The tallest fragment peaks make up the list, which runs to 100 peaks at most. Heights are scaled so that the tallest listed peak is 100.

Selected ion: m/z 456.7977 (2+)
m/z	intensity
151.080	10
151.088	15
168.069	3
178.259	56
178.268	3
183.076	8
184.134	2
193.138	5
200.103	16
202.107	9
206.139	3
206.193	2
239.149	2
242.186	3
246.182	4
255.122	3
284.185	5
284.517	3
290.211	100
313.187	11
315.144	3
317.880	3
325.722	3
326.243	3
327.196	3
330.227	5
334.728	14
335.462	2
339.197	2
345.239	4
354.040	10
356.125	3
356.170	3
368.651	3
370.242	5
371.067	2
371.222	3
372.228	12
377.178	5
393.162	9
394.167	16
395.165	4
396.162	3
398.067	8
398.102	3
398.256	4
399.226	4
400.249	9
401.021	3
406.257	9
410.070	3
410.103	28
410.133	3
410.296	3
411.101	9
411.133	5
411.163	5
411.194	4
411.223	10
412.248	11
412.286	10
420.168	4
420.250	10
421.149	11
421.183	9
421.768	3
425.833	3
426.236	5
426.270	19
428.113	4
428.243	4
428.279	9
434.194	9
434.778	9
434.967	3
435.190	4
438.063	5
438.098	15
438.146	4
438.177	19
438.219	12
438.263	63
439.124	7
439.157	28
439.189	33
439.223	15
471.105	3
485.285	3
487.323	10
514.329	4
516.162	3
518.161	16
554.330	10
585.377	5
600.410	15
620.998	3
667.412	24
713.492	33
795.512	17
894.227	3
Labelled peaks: 246.182: y2 +KV | 487.323: y4 +QL | 600.410: y5 +L | 713.492: y6 +L | 200.103: b2 +AQ | 313.187: b3 +L | 426.270: b4 +L | 554.330: b5 +Q | 667.412: b6 +L | 795.512: b7 +K | 398.256: b7(2+) | 183.076: b2-NH3
Putative IDs: {"AQLLQLKV": 0.99}
Calculated monoisotopic mass: 911.5804 Da
Error: +0.5 ppm
Intensity explained: 18%
Bond coverage: 6 of 7
Source protein: Peptidyl-prolyl cis-trans isomerase FKBP8 (FKBP8, Q14318)
Position in protein: 265-272
Species: Homo sapiens
Order taken from the database: A1-Q2

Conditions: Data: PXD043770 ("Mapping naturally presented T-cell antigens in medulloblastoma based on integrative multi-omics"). Organism of origin: Homo sapiens. A protease was not used on the sample before the peptides were measured. Instrument: Orbitrap Fusion Lumos (fragmentation by CID).